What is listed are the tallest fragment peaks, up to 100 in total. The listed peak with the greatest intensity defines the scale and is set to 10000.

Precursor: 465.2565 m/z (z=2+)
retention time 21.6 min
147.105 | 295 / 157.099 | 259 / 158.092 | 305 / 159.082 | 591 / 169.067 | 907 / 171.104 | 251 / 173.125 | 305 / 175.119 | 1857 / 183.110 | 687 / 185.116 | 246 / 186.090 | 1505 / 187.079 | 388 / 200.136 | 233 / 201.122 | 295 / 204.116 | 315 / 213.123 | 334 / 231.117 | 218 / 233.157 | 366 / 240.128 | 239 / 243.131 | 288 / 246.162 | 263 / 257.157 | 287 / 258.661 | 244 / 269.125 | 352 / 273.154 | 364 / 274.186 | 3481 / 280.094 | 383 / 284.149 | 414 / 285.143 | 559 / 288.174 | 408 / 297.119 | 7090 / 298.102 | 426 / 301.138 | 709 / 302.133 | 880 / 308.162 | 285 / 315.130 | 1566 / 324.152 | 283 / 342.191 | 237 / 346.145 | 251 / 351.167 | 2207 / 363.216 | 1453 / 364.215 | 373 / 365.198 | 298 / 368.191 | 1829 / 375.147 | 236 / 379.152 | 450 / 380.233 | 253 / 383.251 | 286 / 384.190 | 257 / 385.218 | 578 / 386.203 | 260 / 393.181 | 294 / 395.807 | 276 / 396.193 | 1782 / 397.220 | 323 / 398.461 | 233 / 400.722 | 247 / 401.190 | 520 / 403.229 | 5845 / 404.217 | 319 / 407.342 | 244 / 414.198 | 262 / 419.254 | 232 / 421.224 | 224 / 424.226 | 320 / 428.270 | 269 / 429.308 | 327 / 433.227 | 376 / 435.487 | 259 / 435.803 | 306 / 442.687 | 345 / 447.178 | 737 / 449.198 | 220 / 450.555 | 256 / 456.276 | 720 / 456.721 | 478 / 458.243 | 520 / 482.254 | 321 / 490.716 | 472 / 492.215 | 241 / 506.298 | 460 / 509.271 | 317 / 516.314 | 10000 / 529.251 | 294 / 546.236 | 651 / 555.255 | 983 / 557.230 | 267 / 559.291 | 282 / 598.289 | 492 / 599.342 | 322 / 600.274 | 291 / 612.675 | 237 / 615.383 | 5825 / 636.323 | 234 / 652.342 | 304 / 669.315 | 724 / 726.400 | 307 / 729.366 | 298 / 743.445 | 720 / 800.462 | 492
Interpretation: EGQVLEVR 0.99
Theoretical neutral mass: 928.4978 Da | Intensity explained: 53% | Protein: Vacuolar proton pump subunit B (TGME49_219800, A0A125YPJ1) | Order taken from the database: none
Ion assignments:
158.092: y1-NH3
175.119: y1
258.661: y4²⁺
274.186: y2
297.119: b3-H2O
298.102: b3-NH3
315.130: b3
363.216: y6-H2O²⁺
385.218: y3-H2O
386.203: y3-NH3
403.229: y3
414.198: b4
509.271: b5-H2O
516.314: y4
615.383: y5
743.445: y6
800.462: y7

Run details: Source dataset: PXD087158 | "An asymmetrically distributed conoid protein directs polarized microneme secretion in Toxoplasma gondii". The sample under study is from Toxoplasma gondii ME49. Proximity-labelling proteomics in Toxoplasma gondii to map protein neighbourhoods of the inner conoid. CF5-TurboID samples were compared with cytosolic TurboID controls, and N- and C-terminal ICAT TurboID fusions were compared with matching controls, with two to three biological replicates each. Conditions of this sample: extract: streptavidin enrichment of biotinylated proteins, in-gel tryptic digest. The protease here was trypsin.